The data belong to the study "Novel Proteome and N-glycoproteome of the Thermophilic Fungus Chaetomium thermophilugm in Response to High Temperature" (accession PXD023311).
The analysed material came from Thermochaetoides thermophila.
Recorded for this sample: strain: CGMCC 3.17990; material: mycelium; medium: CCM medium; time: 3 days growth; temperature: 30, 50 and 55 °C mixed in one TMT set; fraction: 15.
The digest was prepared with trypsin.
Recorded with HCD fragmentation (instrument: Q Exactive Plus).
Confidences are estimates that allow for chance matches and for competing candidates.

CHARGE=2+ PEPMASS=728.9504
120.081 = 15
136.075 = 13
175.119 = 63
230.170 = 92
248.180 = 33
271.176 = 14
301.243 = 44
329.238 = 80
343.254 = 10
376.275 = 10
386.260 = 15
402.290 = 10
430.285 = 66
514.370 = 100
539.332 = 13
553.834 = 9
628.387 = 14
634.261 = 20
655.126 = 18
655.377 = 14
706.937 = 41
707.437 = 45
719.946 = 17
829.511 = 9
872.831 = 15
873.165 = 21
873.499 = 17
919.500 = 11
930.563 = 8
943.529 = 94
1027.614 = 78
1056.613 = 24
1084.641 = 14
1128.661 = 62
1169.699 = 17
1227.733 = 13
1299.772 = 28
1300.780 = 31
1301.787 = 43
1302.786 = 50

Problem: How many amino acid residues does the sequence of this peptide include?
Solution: 11 residues.

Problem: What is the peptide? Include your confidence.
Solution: [TMT6plex]-VTPTVTDIIIR
Match confidence: 0.99
Alternatives: none close

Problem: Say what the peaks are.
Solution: y1 175.119, whole tag 230.170, y2-NH3 271.176, a1 301.243, b1 329.238, a2 402.290, b2 430.285, y4 514.370, b4 628.387, parent-H2O²⁺ 719.946, y7 829.511, y8 930.563, b7 943.529, y9 1027.614, b8 1056.613, y10 1128.661, b9 1169.699

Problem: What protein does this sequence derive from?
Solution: 40S ribosomal protein S3 (CTHT_0026360, G0S6I7, Chaetomium thermophilum), residues 44 to 54.

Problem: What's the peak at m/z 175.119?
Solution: m/z 175.119 is due to y1, that is, the last residue (R), charge 1+.

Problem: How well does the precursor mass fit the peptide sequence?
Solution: Referenced to the computed m/z of 728.9505, the error is -0.1 ppm.

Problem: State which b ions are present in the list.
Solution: b1, b2, b4, b7, b8 and b9.